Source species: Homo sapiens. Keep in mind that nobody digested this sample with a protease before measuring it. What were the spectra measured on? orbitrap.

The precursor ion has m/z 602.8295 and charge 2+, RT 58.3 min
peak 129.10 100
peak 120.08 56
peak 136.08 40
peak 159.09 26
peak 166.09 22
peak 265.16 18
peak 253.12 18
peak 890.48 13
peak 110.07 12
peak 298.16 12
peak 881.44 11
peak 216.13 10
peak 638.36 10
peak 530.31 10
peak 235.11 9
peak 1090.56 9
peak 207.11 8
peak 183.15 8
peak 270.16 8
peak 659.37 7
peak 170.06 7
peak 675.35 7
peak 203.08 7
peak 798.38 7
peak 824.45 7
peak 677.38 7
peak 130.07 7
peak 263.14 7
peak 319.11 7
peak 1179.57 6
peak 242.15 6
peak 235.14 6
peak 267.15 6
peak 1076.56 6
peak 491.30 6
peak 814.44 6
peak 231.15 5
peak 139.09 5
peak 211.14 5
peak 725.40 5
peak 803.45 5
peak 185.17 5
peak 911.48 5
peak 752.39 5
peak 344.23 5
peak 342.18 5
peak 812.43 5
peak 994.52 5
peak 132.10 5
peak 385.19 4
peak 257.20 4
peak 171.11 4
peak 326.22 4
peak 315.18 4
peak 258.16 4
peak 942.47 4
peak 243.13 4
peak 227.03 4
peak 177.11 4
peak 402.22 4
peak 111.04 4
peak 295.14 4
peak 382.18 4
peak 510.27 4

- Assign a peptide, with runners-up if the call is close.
  KWSKKFFSF
Est. probability: 0.95

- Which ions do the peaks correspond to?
  imm F at 120.08, imm W at 159.09, y1 at 166.09, y2-H2O at 235.11, y2 at 253.12, b2-NH3 at 298.16, b2 at 315.18, internal SKK-H2O at 326.22, internal SKK at 344.23, y3-H2O at 382.18, b3-NH3 at 385.19, b3 at 402.22, internal SKKF at 491.30, internal KFFS at 510.27, b4 at 530.31, y5 at 675.35, y6 at 803.45, y7 at 890.48, y8 at 1076.56

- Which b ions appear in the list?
  b2, b3 and b4.

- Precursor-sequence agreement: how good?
  Calc. m/z 602.8293, error +0.3 ppm.

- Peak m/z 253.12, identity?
  What appears at m/z 253.12 is y2, namely the last 2 residues (SF), charge 1+.